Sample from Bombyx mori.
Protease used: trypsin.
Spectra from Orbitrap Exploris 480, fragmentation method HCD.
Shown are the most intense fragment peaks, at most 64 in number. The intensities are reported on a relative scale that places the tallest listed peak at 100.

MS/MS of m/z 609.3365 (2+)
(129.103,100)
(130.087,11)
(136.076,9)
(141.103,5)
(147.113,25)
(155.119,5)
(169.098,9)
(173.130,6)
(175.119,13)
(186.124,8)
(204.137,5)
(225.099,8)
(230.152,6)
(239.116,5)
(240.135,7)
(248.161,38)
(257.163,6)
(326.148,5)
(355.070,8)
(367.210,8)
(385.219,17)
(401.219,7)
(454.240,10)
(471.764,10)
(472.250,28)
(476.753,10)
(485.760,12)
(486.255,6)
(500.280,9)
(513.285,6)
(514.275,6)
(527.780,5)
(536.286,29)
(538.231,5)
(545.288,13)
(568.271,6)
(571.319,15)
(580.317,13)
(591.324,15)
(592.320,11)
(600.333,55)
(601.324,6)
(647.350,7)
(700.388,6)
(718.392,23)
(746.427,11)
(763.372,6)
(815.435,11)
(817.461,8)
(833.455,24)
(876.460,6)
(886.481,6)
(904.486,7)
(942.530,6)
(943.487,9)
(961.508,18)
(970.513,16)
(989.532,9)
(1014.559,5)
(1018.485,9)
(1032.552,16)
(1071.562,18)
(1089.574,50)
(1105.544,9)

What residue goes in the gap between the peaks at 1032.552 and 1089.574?
The two peaks differ by 57.022; this matches glycine (G), residue mass 57.021.

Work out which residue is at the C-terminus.
K (lysine).

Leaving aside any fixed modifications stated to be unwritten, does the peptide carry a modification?
No, none.

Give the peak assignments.
| m/z | ion |
|---|---|
| 147.11 | y(1) +K |
| 248.16 | y(2) +T |
| 385.22 | y(3) +H |
| 472.25 | y(4) +S |
| 571.32 | y(5) +V |
| 718.39 | y(6) +F |
| 817.46 | y(7) +V |
| 904.49 | y(8) +S |
| 961.51 | y(9) +G |
| 1032.55 | y(10) +A |
| 1089.57 | y(11) +G |
| 545.29 | y(11)^2+ |
| 186.12 | b(2) +KG |
| 257.16 | b(3) +A |
| 401.22 | b(5) +GS |
| 500.28 | b(6) +V |
| 647.35 | b(7) +F |
| 746.43 | b(8) +V |
| 833.46 | b(9) +S |
| 970.51 | b(10) +H |
| 485.76 | b(10)^2+ |
| 1071.56 | b(11) +T |
| 536.29 | b(11)^2+ |
| 129.10 | y(1)-H2O |
| 130.09 | y(1)-NH3 |
| 230.15 | y(2)-H2O |
| 367.21 | y(3)-H2O |
| 454.24 | y(4)-H2O |
| 700.39 | y(6)-H2O |
| 886.48 | y(8)-H2O |
| 943.49 | y(9)-H2O |
| 169.10 | b(2)-NH3 |
| 240.14 | b(3)-NH3 |
| 815.44 | b(9)-H2O |
| 476.75 | b(10)-H2O^2+ |
| 600.33 | precursor-H2O^2+ |
| 225.10 | internal SH |
| 239.12 | internal HT |
| 326.15 | internal SHT |

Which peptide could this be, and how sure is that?
KGAGSVFVSHTK
Assignment confidence: 0.99

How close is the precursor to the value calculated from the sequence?
Calculated m/z 609.3355 implies an error of +1.7 ppm.

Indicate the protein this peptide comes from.
Large ribosomal subunit protein uL2 (RpL8, Q5UAT2), residues 10 to 21.